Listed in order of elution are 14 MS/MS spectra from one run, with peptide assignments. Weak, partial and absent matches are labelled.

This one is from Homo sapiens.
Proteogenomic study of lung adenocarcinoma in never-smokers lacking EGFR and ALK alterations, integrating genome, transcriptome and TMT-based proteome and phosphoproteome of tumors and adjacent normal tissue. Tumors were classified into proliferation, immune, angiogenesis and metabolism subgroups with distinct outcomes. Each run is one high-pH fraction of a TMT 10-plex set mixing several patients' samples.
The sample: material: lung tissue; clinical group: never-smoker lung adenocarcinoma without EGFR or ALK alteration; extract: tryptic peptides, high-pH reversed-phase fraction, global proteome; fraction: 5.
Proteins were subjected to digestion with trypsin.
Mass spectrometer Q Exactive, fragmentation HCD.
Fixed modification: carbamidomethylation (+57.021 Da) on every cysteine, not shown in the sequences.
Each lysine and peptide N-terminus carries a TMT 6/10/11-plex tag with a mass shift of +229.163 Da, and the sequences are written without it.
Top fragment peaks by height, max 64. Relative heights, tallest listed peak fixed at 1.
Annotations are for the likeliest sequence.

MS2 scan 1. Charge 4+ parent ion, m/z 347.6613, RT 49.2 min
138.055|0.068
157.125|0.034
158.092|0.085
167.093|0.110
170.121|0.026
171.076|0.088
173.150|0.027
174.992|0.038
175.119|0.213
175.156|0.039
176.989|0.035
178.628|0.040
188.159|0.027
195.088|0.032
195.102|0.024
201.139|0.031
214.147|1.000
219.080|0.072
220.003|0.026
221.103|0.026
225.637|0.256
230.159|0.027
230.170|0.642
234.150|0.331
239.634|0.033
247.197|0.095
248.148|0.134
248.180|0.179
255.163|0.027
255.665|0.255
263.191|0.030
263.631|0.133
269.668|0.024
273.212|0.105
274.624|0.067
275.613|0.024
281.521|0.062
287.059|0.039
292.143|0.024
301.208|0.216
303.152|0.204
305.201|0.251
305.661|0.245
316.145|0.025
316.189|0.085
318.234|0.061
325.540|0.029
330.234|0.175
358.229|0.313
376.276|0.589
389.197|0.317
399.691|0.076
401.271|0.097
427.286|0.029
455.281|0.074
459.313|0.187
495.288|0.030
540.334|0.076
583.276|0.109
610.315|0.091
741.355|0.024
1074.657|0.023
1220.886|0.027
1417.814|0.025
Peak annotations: 175.119 -> y1+ +R, 358.229 -> b1+ +Q, 495.288 -> b2+ +H, 248.148 -> b2++, 610.315 -> b3+ +D, 305.661 -> b3++, 741.355 -> b4+ +M, 399.691 -> b5++ +G, 158.092 -> y1-NH3+, 389.197 -> y3-CH4SO+, 583.276 -> y5-CH4SO+, 239.634 -> b2-NH3++, 330.234 -> a1+, 230.170 -> cleaved tag
Peptide call: QHDMGHM(+15.99)MR
Confidence in the match: low, 60%
Other contenders: QHDMGHMM(+15.99)R (very low, 30%); QHDM(+15.99)GHMMR (very low, 10%)
These differ only in where the modification sits.
Source protein: Fibronectin (FN1, P02751)

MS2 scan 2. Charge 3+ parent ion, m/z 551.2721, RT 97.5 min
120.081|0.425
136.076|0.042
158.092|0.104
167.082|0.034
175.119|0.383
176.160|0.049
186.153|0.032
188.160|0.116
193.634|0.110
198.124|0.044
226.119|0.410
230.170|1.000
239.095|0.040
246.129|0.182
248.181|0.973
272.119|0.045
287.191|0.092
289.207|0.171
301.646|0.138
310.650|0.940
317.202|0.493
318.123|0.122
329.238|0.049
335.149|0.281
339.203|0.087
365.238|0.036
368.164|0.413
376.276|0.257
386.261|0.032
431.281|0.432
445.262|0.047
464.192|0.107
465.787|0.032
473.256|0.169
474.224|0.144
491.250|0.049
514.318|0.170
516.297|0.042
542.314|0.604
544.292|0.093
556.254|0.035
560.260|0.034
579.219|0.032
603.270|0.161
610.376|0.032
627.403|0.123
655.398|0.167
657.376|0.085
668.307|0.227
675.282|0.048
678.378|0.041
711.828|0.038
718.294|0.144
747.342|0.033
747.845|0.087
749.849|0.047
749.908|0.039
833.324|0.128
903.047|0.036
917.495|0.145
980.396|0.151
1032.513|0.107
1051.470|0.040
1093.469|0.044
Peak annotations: 175.119 -> y1+ +R, 335.149 -> y2+ +C, 491.250 -> y3+ +R, 246.129 -> y3++, 310.650 -> y4++ +E, 368.164 -> y5++ +D, 668.307 -> y10++, 317.202 -> b1+ +S, 542.314 -> b3+ +PQ, 655.398 -> b4+ +I, 917.495 -> b6+ +FD, 1032.513 -> b7+ +D, 158.092 -> y1-NH3+, 318.123 -> y2-NH3+, 474.224 -> y3-NH3+, 603.270 -> y4-NH3+, 301.646 -> y4-H2O++, 718.294 -> y5-NH3+, 833.324 -> y6-NH3+, 980.396 -> y7-NH3+, 1093.469 -> y8-NH3+, 289.207 -> a1+, 386.261 -> a2+, 514.318 -> a3+, 627.403 -> a4+, 198.124 -> internal PQ-CO, 226.119 -> internal PQ, 339.203 -> internal PQI, 120.081 -> immonium F, 230.170 -> cleaved tag
Peptide call: SPQIFDDERCR
Confidence in the match: very high, 99%
Theoretical neutral mass: 1650.7987 Da; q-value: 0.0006; Source protein: Unconventional myosin-Id (MYO1D, O94832); Order not fixed by the main ion series: P2-Q3, F5-D6

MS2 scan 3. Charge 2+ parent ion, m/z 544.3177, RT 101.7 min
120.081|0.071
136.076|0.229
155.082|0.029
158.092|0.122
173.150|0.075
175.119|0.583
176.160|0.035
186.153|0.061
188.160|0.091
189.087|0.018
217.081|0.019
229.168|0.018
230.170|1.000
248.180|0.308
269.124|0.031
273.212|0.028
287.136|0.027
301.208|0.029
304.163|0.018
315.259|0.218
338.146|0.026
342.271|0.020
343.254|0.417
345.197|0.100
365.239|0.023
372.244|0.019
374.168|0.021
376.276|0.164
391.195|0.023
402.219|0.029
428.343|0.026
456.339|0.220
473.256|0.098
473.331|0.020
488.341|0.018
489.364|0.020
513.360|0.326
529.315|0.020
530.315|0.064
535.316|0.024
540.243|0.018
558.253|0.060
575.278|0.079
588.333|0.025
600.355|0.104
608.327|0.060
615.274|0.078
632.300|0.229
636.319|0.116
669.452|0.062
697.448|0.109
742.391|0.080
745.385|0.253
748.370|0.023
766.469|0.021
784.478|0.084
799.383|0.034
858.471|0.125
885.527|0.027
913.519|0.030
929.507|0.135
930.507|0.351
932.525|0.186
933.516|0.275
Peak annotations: 175.119 -> y1+ +R, 304.163 -> y2+ +E, 391.195 -> y3+ +S, 575.278 -> y5+ +PS, 632.300 -> y6+ +G, 745.385 -> y7+ +L, 343.254 -> b1+ +L, 456.339 -> b2+ +L, 513.360 -> b3+ +G, 697.448 -> b5+ +PS, 784.478 -> b6+ +S, 913.519 -> b7+ +E, 158.092 -> y1-NH3+, 287.136 -> y2-NH3+, 374.168 -> y3-NH3+, 558.253 -> y5-NH3+, 615.274 -> y6-NH3+, 766.469 -> b6-H2O+, 315.259 -> a1+, 428.343 -> a2+, 669.452 -> a5+, 885.527 -> a7+, 535.316 -> prec-H2O++, 155.082 -> internal GP, 189.087 -> internal SE-CO, 217.081 -> internal SE, 230.170 -> cleaved tag
Peptide call: LLGPSSER
Confidence in the match: very high, 99%
Theoretical neutral mass: 1086.6236 Da; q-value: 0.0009; Source protein: Intersectin-2 (ITSN2, Q9NZM3); Order not fixed by the main ion series: P4-S5

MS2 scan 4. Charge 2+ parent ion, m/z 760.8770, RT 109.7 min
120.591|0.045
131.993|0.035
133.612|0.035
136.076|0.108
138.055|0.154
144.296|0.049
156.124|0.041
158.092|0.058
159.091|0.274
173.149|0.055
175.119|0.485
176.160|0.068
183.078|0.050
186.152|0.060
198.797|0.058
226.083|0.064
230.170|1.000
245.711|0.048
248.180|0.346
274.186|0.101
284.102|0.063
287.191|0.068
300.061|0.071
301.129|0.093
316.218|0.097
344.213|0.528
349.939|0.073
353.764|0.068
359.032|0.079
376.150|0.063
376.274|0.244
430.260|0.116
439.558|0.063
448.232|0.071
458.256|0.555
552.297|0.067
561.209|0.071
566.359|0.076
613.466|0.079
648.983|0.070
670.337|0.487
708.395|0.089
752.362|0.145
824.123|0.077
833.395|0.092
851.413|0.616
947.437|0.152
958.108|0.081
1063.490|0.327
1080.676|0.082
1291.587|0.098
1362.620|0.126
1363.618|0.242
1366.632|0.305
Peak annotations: 175.119 -> y1+ +R, 274.186 -> y2+ +V, 851.413 -> y6+, 1063.490 -> y8+ +PD, 344.213 -> b1+ +N, 458.256 -> b2+ +N, 670.337 -> b4+ +PD, 833.395 -> b5+ +Y, 947.437 -> b6+ +N, 158.092 -> y1-NH3+, 316.218 -> a1+, 430.260 -> a2+, 752.362 -> prec-NH3++, 301.129 -> internal NW, 376.150 -> internal PDY, 136.076 -> immonium Y, 159.091 -> immonium W, 230.170 -> cleaved tag
Peptide call: NNPDYNWNVR
Confidence in the match: very high, 99%
Theoretical neutral mass: 1519.7371 Da; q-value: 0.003; Source protein: Chromodomain-helicase-DNA-binding protein 2 (CHD2, O14647); Order not fixed by the main ion series: P3-D4, W7-N8

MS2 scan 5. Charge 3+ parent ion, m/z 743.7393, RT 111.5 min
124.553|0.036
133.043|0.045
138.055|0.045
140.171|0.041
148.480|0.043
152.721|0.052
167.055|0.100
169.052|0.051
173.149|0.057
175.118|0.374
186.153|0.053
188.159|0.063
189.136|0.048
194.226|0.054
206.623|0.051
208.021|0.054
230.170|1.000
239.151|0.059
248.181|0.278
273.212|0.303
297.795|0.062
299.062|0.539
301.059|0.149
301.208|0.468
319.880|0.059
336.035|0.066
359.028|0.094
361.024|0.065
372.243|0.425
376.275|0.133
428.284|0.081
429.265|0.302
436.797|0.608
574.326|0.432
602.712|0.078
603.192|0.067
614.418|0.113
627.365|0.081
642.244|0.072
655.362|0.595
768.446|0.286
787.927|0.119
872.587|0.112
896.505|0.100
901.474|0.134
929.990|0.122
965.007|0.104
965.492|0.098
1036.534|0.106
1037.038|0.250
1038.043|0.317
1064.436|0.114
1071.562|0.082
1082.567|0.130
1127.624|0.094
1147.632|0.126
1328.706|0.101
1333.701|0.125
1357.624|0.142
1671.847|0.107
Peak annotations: 175.118 -> y1+ +R, 872.587 -> y5+, 436.797 -> y5++, 574.326 -> y7++ +CD, 1333.701 -> y9+ +AD, 787.927 -> y11++ +LQ, 965.007 -> y15++, 301.208 -> b1+ +A, 372.243 -> b2+ +A, 429.265 -> b3+ +G, 655.362 -> b5+ +PE, 768.446 -> b6+ +L, 896.505 -> b7+ +Q, 1082.567 -> b9+ +AD, 1357.624 -> b11+ +CD, 614.418 -> y3-NH3+, 428.284 -> y5-NH3++, 273.212 -> a1+, 627.365 -> a5+, 133.043 -> immonium C(cam), 230.170 -> cleaved tag
Peptide call: AAGPELQADCDQIVKR
Confidence in the match: very high, 99%
Theoretical neutral mass: 2228.1989 Da; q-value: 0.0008; Source protein: Protein mono-ADP-ribosyltransferase PARP14 (PARP14, Q460N5); Order not fixed by the main ion series: P4-E5, A8-D9, C10-D11, Q12-K15

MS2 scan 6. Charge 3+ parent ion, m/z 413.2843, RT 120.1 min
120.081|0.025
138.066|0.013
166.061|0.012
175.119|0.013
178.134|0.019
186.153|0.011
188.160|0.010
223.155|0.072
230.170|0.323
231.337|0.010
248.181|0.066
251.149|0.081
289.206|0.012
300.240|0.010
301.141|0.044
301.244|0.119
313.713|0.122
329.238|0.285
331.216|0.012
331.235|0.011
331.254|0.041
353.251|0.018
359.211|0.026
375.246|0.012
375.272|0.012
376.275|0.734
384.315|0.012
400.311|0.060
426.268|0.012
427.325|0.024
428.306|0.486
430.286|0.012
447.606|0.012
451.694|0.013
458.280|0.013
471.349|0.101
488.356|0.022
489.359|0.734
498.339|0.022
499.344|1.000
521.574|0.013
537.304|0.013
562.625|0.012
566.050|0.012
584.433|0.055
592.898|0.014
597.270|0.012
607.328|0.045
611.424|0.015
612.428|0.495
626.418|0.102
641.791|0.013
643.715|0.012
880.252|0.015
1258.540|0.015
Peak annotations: 376.275 -> y1+ +K, 489.359 -> y2+ +L, 626.418 -> y3+ +H, 313.713 -> y3++, 329.238 -> b1+ +V, 428.306 -> b2+ +V, 499.344 -> b3+ +A, 612.428 -> b4+ +L, 375.246 -> b5++ +H, 301.244 -> a1+, 400.311 -> a2+, 471.349 -> a3+, 584.433 -> a4+, 223.155 -> internal LH-CO, 251.149 -> internal LH, 230.170 -> cleaved tag
Peptide call: VVALHLK
Confidence in the match: very high, 99%
Theoretical neutral mass: 1236.8324 Da; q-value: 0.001; Source protein: Transcription termination factor 2 (TTF2, Q9UNY4); Order not fixed by the main ion series: none

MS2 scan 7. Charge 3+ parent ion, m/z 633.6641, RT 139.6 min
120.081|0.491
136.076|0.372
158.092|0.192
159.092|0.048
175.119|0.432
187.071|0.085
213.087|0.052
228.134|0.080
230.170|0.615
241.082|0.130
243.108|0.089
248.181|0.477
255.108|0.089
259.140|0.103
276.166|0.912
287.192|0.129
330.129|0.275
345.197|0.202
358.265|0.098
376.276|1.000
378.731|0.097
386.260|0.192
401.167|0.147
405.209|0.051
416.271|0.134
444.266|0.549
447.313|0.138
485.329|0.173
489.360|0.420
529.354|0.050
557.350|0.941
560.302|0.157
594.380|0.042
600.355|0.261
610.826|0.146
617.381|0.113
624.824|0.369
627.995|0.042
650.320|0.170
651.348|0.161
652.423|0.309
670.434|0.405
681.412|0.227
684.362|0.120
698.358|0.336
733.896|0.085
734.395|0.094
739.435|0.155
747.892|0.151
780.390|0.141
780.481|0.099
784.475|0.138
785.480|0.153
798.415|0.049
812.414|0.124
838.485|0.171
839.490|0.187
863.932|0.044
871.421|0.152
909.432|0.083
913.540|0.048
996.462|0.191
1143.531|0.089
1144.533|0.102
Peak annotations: 175.119 -> y1+ +R, 276.166 -> y2+ +T, 405.209 -> y3+ +E, 651.348 -> y5+ +FV, 780.390 -> y6+ +E, 909.432 -> y7+ +E, 996.462 -> y8+ +S, 1143.531 -> y9+ +F, 650.320 -> y10++ +R, 287.192 -> b1+ +G, 386.260 -> b2+ +V, 485.329 -> b3+ +V, 600.355 -> b4+ +D, 378.731 -> b5++ +R, 560.302 -> b8++ +FSE, 624.824 -> b9++ +E, 698.358 -> b10++ +F, 747.892 -> b11++ +V, 812.414 -> b12++ +E, 158.092 -> y1-NH3+, 259.140 -> y2-NH3+, 739.435 -> b5-NH3+, 358.265 -> a2+, 627.995 -> prec-NH3+++, 120.081 -> immonium F, 230.170 -> cleaved tag, 1144.533 -> y9+ M+1
Peptide call: GVVDRFSEEFVETR
Confidence in the match: very high, 99%
Theoretical neutral mass: 1897.9737 Da; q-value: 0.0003; Source protein: Sorting nexin-30 (SNX30, Q5VWJ9); Order not fixed by the main ion series: none

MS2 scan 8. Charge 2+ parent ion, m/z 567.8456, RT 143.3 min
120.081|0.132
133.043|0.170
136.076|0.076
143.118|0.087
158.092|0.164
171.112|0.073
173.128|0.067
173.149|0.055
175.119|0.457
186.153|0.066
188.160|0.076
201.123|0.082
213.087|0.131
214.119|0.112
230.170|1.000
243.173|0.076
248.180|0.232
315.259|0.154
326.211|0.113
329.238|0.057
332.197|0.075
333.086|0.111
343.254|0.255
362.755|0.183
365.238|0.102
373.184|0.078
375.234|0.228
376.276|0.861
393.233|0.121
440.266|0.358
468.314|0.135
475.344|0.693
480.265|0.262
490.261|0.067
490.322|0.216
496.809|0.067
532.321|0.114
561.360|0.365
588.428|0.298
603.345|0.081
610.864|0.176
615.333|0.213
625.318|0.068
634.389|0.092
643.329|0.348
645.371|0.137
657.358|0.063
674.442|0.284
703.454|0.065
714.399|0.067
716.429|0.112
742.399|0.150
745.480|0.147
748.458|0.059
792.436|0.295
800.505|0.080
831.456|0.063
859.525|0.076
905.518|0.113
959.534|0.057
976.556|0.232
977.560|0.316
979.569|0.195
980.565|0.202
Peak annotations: 175.119 -> y1+ +R, 645.371 -> y6+, 792.436 -> y7+ +F, 343.254 -> b1+ +L, 490.322 -> b2+ +F, 561.360 -> b3+ +A, 674.442 -> b4+ +L, 745.480 -> b5+ +A, 859.525 -> b6+ +N, 158.092 -> y1-NH3+, 373.184 -> y3-NH3+, 315.259 -> a1+, 332.197 -> internal FAL, 120.081 -> immonium F, 230.170 -> cleaved tag
Peptide call: LFALANTR
Confidence in the match: very high, 99%
Theoretical neutral mass: 1133.6760 Da; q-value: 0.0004; Source protein: Leiomodin-1 (LMOD1, P29536); Order not fixed by the main ion series: none
Probably mixed in: YSYVCPDLVK, charge 3, m/z 567.98; its peaks: 376.276 -> y1+, 475.344 -> y2+, 480.265 -> b2+, 588.428 -> y3+, 643.329 -> b3+, 703.454 -> y4+, 742.399 -> b4+, 800.505 -> y5+

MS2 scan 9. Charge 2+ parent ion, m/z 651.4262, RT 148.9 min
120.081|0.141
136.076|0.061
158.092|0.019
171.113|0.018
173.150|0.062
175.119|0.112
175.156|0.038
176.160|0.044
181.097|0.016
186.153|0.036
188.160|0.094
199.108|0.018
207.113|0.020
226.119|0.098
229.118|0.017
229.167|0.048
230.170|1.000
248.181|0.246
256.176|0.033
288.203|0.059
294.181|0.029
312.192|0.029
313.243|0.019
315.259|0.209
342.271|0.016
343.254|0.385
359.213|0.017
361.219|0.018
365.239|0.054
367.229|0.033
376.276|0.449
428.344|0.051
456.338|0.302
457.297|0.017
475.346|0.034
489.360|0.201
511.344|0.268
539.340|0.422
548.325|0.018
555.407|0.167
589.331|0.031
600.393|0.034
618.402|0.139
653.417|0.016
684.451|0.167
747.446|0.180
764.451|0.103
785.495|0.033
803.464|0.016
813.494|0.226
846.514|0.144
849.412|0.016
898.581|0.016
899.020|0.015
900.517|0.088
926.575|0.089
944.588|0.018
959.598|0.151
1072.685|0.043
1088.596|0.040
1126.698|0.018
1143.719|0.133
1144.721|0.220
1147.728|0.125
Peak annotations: 376.276 -> y1+ +K, 489.360 -> y2+ +I, 618.402 -> y3+ +E, 747.446 -> y4+ +E, 846.514 -> y5+ +V, 959.598 -> y6+ +L, 343.254 -> b1+ +L, 456.338 -> b2+ +L, 555.407 -> b3+ +V, 684.451 -> b4+ +E, 813.494 -> b5+ +E, 926.575 -> b6+ +I, 600.393 -> y3-H2O+, 315.259 -> a1+, 428.344 -> a2+, 785.495 -> a5+, 898.581 -> a6+, 229.118 -> internal VE, 230.170 -> cleaved tag
Peptide call: LLVEEIK
Confidence in the match: low, 50%
Other contenders: LLVEELK (low, 50%)
These differ only by I and L, which have the same mass.

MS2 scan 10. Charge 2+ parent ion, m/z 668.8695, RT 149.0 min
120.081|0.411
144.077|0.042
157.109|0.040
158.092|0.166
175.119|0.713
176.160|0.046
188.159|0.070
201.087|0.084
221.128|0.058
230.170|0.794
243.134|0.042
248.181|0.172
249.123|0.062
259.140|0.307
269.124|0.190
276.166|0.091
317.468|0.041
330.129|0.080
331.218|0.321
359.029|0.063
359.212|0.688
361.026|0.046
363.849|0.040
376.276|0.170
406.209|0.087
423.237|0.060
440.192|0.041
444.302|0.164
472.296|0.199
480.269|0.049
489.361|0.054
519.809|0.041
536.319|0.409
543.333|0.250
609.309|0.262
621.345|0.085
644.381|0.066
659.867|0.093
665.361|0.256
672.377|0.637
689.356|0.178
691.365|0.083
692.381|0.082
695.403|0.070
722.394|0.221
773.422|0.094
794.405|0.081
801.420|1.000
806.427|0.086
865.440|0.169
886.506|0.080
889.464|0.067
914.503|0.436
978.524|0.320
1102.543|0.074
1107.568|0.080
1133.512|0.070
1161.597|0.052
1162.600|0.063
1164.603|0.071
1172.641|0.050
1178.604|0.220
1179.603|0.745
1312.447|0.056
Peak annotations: 175.119 -> y1+ +R, 276.166 -> y2+ +T, 423.237 -> y3+ +F, 536.319 -> y4+ +L, 665.361 -> y5+ +E, 794.405 -> y6+ +E, 865.440 -> y7+ +A, 978.524 -> y8+ +I, 359.212 -> b1+ +E, 472.296 -> b2+ +I, 543.333 -> b3+ +A, 672.377 -> b4+ +E, 801.420 -> b5+ +E, 914.503 -> b6+ +L, 157.109 -> y1-H2O+, 158.092 -> y1-NH3+, 259.140 -> y2-NH3+, 406.209 -> y3-NH3+, 331.218 -> a1+, 444.302 -> a2+, 644.381 -> a4+, 773.422 -> a5+, 886.506 -> a6+, 659.867 -> prec-H2O++, 201.087 -> internal AE, 221.128 -> internal FT-CO, 243.134 -> internal EL, 249.123 -> internal FT, 330.129 -> internal AEE, 120.081 -> immonium F, 230.170 -> cleaved tag
Peptide call: EIAEELFTR
Confidence in the match: very high, 99%
Theoretical neutral mass: 1335.7237 Da; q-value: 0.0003; Source protein: AMP deaminase 2 (AMPD2, Q01433); Order not fixed by the main ion series: none

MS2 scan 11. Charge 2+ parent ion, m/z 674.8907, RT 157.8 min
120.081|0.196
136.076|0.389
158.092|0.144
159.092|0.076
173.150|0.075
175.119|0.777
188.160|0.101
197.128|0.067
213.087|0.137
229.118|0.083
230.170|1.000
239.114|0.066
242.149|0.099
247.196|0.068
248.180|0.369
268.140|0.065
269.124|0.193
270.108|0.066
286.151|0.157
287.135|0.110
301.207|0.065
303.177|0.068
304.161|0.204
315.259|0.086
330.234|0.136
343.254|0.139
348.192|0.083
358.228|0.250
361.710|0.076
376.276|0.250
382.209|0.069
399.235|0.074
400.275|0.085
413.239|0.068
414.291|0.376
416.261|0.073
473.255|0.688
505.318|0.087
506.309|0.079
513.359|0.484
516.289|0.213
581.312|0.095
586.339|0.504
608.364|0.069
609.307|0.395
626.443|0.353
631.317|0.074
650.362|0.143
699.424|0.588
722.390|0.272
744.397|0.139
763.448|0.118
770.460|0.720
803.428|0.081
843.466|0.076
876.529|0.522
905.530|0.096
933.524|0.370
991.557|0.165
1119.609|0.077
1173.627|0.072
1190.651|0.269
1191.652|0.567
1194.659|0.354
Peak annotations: 175.119 -> y1+ +R, 303.177 -> y2+ +Q, 416.261 -> y3+ +L, 650.362 -> y5+ +AY, 763.448 -> y6+ +L, 876.529 -> y7+ +L, 991.557 -> y8+ +D, 358.228 -> b1+ +Q, 473.255 -> b2+ +D, 586.339 -> b3+ +L, 699.424 -> b4+ +L, 770.460 -> b5+ +A, 933.524 -> b6+ +Y, 158.092 -> y1-NH3+, 286.151 -> y2-NH3+, 399.235 -> y3-NH3+, 330.234 -> a1+, 905.530 -> a6+, 229.118 -> internal DL, 242.149 -> internal LQ, 348.192 -> internal LAY, 413.239 -> internal DLLA, 136.076 -> immonium Y, 230.170 -> cleaved tag
Peptide call: QDLLAYLQR
Confidence in the match: very high, 99%
Theoretical neutral mass: 1347.7713 Da; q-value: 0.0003; Order not fixed by the main ion series: none

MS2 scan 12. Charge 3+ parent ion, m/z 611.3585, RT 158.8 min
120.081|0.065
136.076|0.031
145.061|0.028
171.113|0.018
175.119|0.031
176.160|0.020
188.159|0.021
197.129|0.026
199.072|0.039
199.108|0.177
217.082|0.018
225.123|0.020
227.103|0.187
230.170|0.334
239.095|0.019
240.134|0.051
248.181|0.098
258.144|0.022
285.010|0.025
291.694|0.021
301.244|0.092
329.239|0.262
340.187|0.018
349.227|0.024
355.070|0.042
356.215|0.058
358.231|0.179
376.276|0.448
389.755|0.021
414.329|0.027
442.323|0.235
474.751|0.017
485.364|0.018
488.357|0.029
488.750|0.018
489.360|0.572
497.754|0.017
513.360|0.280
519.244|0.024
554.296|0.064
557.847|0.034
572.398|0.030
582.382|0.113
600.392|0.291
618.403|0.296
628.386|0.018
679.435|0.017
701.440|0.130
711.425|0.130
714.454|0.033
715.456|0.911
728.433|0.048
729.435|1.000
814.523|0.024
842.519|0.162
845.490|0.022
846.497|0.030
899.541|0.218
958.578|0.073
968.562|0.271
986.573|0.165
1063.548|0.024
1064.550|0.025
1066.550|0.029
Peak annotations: 376.276 -> y1+ +K, 489.360 -> y2+ +L, 618.403 -> y3+ +E, 715.456 -> y4+ +P, 358.231 -> y4++, 846.497 -> y5+ +M, 329.239 -> b1+ +V, 442.323 -> b2+ +I, 513.360 -> b3+ +A, 600.392 -> b4+ +S, 729.435 -> b5+ +E, 842.519 -> b6+ +L, 899.541 -> b7+ +G, 986.573 -> b8+ +S, 349.227 -> y4-H2O++, 582.382 -> b4-H2O+, 711.425 -> b5-H2O+, 968.562 -> b8-H2O+, 301.244 -> a1+, 414.329 -> a2+, 485.364 -> a3+, 572.398 -> a4+, 701.440 -> a5+, 814.523 -> a6+, 958.578 -> a8+, 145.061 -> internal GS, 171.113 -> internal LG, 199.072 -> internal SE-H2O, 199.108 -> internal PE-CO, 217.082 -> internal SE, 227.103 -> internal PE, 240.134 -> internal LGS-H2O, 258.144 -> internal LGS, 340.187 -> internal PEL, 230.170 -> cleaved tag
Peptide call: VIASELGSMPELK
Confidence in the match: very high, 99%
Theoretical neutral mass: 1831.0531 Da; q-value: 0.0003; Source protein: Leucine--tRNA ligase, cytoplasmic (LARS1, Q9P2J5); Order not fixed by the main ion series: none

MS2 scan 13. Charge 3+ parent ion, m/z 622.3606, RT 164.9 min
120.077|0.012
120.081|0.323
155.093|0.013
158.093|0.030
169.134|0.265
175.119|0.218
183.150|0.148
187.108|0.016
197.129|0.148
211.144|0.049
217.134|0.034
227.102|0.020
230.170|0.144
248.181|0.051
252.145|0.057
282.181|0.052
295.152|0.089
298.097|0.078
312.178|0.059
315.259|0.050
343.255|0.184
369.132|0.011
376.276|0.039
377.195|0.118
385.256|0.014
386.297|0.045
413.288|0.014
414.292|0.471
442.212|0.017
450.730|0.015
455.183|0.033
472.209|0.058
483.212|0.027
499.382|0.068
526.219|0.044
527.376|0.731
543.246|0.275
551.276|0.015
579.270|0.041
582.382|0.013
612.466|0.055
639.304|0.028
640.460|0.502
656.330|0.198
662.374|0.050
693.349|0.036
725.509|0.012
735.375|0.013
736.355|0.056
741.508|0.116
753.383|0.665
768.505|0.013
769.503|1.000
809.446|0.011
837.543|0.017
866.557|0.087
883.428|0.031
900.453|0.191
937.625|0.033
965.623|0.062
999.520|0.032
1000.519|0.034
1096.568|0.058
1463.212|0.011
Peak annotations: 175.119 -> y1+ +R, 312.178 -> y2+ +H, 472.209 -> y3+ +C, 543.246 -> y4+ +A, 656.330 -> y5+ +I, 753.383 -> y6+ +P, 377.195 -> y6++, 900.453 -> y7+ +F, 450.730 -> y7++, 999.520 -> y8+ +V, 1096.568 -> y9+ +P, 343.255 -> b1+ +L, 414.292 -> b2+ +A, 527.376 -> b3+ +L, 640.460 -> b4+ +L, 769.503 -> b5+ +E, 866.557 -> b6+ +P, 965.623 -> b7+ +V, 158.093 -> y1-NH3+, 295.152 -> y2-NH3+, 455.183 -> y3-NH3+, 526.219 -> y4-NH3+, 639.304 -> y5-NH3+, 736.355 -> y6-NH3+, 883.428 -> y7-NH3+, 442.212 -> y7-NH3++, 315.259 -> a1+, 386.297 -> a2+, 499.382 -> a3+, 612.466 -> a4+, 741.508 -> a5+, 937.625 -> a7+, 169.134 -> internal PV-CO, 183.150 -> internal PI-CO, 197.129 -> internal PV, 211.144 -> internal PI, 227.102 -> internal EP, 282.181 -> internal PIA, 298.097 -> internal CH, 369.132 -> internal ACH, 579.270 -> internal PIACH, 120.081 -> immonium F, 230.170 -> cleaved tag, 1000.519 -> y8+ M+1
Peptide call: LALLEPVFPIACHR
Confidence in the match: very high, 99%
Theoretical neutral mass: 1864.0596 Da; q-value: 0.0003; Source protein: M-phase phosphoprotein 8 (MPHOSPH8, Q99549); Order not fixed by the main ion series: none

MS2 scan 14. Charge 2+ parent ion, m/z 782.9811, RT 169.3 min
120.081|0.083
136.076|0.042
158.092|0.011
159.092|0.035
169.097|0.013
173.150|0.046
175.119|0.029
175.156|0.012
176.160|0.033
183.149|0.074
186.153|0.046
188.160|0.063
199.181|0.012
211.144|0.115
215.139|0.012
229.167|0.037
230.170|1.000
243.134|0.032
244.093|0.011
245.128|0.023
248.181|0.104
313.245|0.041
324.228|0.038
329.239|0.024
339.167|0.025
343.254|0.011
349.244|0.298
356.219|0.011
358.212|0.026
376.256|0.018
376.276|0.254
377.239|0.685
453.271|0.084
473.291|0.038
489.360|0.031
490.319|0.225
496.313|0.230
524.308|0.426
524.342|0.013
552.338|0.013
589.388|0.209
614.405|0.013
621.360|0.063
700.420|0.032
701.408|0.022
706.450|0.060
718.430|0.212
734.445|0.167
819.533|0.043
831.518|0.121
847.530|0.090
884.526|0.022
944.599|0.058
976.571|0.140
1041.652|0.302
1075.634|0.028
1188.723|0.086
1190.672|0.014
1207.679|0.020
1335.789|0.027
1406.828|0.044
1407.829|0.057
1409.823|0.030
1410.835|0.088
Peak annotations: 376.276 -> y1+ +K, 490.319 -> y2+ +N, 589.388 -> y3+ +V, 718.430 -> y4+ +E, 831.518 -> y5+ +I, 944.599 -> y6+ +L, 1041.652 -> y7+ +P, 1188.723 -> y8+ +F, 377.239 -> b1+ +F, 524.308 -> b2+ +F, 621.360 -> b3+ +P, 734.445 -> b4+ +L, 847.530 -> b5+ +I, 976.571 -> b6+ +E, 1075.634 -> b7+ +V, 473.291 -> y2-NH3+, 700.420 -> y4-H2O+, 701.408 -> y4-NH3+, 349.244 -> a1+, 496.313 -> a2+, 706.450 -> a4+, 819.533 -> a5+, 183.149 -> internal PL-CO, 211.144 -> internal PL, 215.139 -> internal IE-CO, 243.134 -> internal IE, 245.128 -> internal FP, 324.228 -> internal PLI, 356.219 -> internal LIE, 358.212 -> internal FPL, 453.271 -> internal PLIE, 552.338 -> internal PLIEV, 120.081 -> immonium F, 230.170 -> cleaved tag
Peptide call: FFPLIEVNK
Confidence in the match: very high, 99%
Theoretical neutral mass: 1563.9430 Da; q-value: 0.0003; Source protein: Replication protein A 70 kDa DNA-binding subunit (RPA1, P27694); Order not fixed by the main ion series: none